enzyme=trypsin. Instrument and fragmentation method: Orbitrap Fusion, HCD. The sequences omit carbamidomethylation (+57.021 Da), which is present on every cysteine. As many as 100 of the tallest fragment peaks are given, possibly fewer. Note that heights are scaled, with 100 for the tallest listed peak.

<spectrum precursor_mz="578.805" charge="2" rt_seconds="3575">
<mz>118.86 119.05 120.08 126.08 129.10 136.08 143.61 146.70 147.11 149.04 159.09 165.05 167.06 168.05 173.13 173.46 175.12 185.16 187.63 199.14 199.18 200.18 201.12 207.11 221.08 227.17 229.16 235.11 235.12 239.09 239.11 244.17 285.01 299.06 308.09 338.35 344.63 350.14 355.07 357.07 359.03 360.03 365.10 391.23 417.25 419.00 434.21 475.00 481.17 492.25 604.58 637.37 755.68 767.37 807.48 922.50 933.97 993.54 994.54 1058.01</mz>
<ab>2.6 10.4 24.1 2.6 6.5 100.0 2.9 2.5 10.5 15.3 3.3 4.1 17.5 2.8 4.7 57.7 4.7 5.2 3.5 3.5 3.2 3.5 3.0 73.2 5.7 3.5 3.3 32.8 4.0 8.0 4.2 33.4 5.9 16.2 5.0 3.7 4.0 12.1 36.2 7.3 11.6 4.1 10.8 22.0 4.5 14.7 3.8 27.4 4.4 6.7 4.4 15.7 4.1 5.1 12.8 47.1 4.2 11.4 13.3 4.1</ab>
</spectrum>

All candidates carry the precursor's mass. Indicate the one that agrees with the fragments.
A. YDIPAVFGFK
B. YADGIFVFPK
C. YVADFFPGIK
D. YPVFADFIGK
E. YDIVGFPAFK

Option B. Matched b and y ions: 2 for A, 9 for B, 2 for C, 2 for D and 2 for E.

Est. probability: 99%
Interpreted peaks: immonium Y 136.08, a2 207.11, y8 922.50, y2 244.17, b2 235.11, immonium F 120.08, y3 391.23, y5 637.37, y9 isotope 994.54, y7 807.48, b3 350.14, y9 993.54, y1 147.11, y1-H2O 129.10, int. GIFV 417.25